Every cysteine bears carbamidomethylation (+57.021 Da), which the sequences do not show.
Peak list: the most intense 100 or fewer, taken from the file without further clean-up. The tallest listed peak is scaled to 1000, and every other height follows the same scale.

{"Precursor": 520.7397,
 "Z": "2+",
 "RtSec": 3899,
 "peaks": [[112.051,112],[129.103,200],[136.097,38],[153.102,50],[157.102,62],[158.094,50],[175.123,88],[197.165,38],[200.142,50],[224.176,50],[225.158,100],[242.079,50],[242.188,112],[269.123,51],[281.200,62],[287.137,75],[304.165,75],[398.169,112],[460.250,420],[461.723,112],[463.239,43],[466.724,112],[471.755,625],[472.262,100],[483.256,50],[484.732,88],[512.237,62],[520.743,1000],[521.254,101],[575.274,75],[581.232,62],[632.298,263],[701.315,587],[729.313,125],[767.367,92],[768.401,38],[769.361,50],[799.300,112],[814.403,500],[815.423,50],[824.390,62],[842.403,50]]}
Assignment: KLS(ph)GDGVER
Reliability: 0.99
Other contenders: -
Chemical formula: C39H70N13O18P
Precursor mass error: -4.9 ppm
Intensity explained: 69%
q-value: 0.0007
Observed mass: 1039.465 Da
Stretches of unproven order: K1-L2, G6-V7, E8-R9
Interpreted peaks: y1-NH3 at 158.094; b2-H2O at 224.176; b2-NH3 at 225.158; b2 at 242.188; y2-NH3 at 287.137; y2 at 304.165; y4 at 460.250; precursor-H3PO4^2 at 471.755; b5-H3PO4 at 483.256; precursor-NH3^2 at 512.237; precursor^2 at 520.743; y5 at 575.274; b5 at 581.232; y6 at 632.298; y7-H3PO4 at 701.315; b8-H3PO4 at 768.401; y7 at 799.300; y8-H3PO4 at 814.403

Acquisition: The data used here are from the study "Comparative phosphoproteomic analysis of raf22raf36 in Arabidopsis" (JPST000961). Taxonomy: Arabidopsis thaliana. Proteolysis: trypsin. Analysis was carried out on TripleTOF 5600.